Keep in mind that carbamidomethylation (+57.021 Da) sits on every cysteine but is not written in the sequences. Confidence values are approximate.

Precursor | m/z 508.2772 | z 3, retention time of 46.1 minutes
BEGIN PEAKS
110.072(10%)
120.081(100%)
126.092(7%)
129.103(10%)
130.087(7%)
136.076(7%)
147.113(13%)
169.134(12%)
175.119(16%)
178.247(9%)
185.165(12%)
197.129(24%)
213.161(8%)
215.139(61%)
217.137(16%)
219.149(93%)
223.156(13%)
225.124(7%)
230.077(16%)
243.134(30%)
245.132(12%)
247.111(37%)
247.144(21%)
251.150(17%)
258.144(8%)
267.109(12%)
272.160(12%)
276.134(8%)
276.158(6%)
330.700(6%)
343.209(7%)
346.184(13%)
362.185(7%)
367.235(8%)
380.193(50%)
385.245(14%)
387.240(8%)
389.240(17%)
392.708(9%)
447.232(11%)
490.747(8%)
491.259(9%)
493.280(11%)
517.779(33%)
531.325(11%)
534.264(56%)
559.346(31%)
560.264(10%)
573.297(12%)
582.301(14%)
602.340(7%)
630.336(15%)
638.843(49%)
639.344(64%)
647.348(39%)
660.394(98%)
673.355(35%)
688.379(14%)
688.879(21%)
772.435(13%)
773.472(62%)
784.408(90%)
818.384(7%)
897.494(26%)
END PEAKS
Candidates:
1. FVLEHIHISTGNR: 0.99
Modifications: none
Calculated monoisotopic mass: 1521.8052 Da
Mass error: +3.0 ppm
Intensity explained: 62%
Bond coverage: 11 of 12
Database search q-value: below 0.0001
Stretches of unproven order: G11-N12
Fragment ions:
m/z 110.072: immonium H
m/z 120.081: immonium F
m/z 175.119: y1
m/z 185.165: internal VL-CO
m/z 213.161: internal VL
m/z 215.139: internal LE-CO
m/z 219.149: a2
m/z 223.156: internal HI-CO
m/z 225.124: internal LE-H2O
m/z 243.134: internal LE
m/z 247.144: b2
m/z 251.150: internal HI
m/z 267.109: internal EH
m/z 346.184: y3
m/z 362.185: internal LEH-H2O
m/z 380.193: internal LEH
m/z 392.708: y7²⁺
m/z 447.232: y4
m/z 493.280: internal LEHI
m/z 517.779: y9²⁺
m/z 534.264: y5
m/z 573.297: y10-H2O²⁺
m/z 582.301: y10²⁺
m/z 638.843: y11²⁺
m/z 639.344: y11²⁺ 13C
m/z 647.348: y6
m/z 688.379: y12²⁺
m/z 688.879: y12²⁺ 13C
m/z 784.408: y7
m/z 897.494: y8

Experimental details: Taxon: Moorella thermoacetica ATCC 39073. Experimental condition: strain: ATCC 39073. The protease here was trypsin. Peptides were fragmented with HCD and the spectra were recorded on Orbitrap Fusion Lumos.